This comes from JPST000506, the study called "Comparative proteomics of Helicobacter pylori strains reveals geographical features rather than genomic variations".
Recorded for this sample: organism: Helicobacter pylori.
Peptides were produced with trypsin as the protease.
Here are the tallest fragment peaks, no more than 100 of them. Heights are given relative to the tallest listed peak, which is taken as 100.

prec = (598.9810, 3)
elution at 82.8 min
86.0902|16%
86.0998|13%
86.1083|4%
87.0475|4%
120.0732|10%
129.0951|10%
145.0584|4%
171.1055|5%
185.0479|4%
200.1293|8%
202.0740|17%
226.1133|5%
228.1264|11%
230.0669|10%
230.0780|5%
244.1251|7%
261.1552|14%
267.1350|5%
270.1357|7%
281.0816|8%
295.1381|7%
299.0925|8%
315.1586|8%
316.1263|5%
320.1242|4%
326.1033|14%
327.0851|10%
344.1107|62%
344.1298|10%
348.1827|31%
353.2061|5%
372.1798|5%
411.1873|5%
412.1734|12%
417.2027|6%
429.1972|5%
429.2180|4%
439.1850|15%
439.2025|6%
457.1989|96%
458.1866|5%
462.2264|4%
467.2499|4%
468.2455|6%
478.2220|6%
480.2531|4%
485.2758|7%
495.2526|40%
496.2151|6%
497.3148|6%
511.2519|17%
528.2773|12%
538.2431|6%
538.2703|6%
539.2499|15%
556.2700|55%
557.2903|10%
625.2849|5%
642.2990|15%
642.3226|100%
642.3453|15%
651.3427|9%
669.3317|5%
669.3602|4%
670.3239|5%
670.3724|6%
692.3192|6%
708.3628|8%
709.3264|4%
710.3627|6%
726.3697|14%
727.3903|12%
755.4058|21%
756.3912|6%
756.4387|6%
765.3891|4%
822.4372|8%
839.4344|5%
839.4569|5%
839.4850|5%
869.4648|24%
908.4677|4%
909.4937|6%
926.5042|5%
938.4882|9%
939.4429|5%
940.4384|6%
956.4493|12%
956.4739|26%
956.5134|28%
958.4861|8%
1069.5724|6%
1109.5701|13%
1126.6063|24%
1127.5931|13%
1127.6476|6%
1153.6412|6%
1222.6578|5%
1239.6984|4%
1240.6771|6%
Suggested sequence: D(+57.02)GNLVIGLSNIFFSNK (confidence 35%) / (+57.02)-DGNLVIGLSNIFFSNK (confidence 30%)
Measured neutral mass: 1793.921 Da
Ion assignments (first sequence): {"145.0584": "a(1)", "230.0780": "b(2)", "244.1251": "y(2)-17", "261.1552": "y(2)", "316.1263": "a(3)", "326.1033": "b(3)-18", "348.1827": "y(3)", "439.1850": "b(4)-18", "457.1989": "b(4)", "478.2220": "y(4)-17", "495.2526": "y(4)", "496.2151": "int. FFSN", "528.2773": "a(5)", "538.2703": "b(5)-18", "539.2499": "b(5)-17", "556.2700": "b(5)", "642.3226": "y(5)", "651.3427": "b(6)-18", "669.3602": "b(6)", "708.3628": "b(7)-18", "726.3697": "b(7)", "755.4058": "y(6)", "822.4372": "b(8)-17", "839.4569": "b(8)", "869.4648": "y(7)", "908.4677": "b(9)-18", "926.5042": "b(9)", "938.4882": "y(8)-18", "939.4429": "y(8)-17", "956.4739": "y(8)", "1069.5724": "y(9)", "1109.5701": "y(10)-17", "1126.6063": "y(10)", "1153.6412": "b(11)", "1222.6578": "y(11)-17"}